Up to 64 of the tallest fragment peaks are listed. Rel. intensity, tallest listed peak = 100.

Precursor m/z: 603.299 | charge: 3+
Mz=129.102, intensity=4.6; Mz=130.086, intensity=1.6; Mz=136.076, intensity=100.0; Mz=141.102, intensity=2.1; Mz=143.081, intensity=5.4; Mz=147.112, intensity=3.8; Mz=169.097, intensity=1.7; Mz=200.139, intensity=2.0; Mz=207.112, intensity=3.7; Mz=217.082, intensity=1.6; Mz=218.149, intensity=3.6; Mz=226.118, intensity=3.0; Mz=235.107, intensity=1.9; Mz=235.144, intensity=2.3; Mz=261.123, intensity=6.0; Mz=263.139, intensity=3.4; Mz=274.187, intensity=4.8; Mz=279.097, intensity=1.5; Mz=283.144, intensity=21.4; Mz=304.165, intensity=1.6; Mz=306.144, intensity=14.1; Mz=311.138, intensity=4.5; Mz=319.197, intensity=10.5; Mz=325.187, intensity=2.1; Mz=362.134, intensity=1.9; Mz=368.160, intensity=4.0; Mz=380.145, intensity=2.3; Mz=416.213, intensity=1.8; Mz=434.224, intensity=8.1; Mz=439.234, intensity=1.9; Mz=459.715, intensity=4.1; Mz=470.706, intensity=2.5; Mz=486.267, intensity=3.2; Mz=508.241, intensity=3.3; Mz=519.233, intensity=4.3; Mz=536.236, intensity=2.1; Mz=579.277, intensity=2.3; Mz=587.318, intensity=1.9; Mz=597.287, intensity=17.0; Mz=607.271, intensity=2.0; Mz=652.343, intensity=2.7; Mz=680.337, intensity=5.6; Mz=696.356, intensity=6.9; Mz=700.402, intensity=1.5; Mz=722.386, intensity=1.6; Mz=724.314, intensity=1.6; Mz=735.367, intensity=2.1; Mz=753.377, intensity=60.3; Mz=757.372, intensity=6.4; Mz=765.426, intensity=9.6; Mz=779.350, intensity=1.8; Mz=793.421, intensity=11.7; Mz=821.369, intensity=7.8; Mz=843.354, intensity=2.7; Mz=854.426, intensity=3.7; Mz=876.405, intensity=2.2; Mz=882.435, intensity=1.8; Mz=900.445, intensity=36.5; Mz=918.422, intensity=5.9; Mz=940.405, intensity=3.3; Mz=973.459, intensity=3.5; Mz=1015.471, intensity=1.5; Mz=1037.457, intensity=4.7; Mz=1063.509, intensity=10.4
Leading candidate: not identified

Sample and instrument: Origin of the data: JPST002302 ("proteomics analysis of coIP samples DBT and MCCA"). The biological source of the sample is Mus musculus. Sample details: treatment: IgG control pull-down. The proteins were cleaved with trypsin. Measured on Q Exactive (HCD).